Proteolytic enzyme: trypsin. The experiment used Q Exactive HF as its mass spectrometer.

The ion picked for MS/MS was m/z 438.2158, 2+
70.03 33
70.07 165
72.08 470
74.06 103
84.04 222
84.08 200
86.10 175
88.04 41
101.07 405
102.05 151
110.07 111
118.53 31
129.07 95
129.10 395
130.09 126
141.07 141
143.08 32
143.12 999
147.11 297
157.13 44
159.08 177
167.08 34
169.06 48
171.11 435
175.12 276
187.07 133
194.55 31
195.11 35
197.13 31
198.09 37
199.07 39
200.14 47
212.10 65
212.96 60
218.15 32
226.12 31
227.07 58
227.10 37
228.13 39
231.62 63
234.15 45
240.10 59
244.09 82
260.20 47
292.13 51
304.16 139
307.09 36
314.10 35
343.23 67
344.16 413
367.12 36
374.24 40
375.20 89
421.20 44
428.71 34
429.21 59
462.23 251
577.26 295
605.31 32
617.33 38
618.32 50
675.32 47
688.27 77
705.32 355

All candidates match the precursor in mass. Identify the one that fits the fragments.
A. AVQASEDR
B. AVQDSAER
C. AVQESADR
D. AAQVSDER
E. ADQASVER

B: AVQDSAER.

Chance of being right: 0.99
Peaks accounted for:
72.08 V immonium
84.04 E-H2O immonium
88.04 D immonium
101.07 Q immonium
102.05 E immonium
141.07 SA-H2O internal
143.12 a2
159.08 SA internal
171.11 b2
175.12 y1
200.14 VQ-CO internal
228.13 VQ internal
231.62 y4++
244.09 QD internal
304.16 y2
344.16 y6-H2O++
375.20 y3
429.21 p-H2O++
462.23 y4
577.26 y5
705.32 y6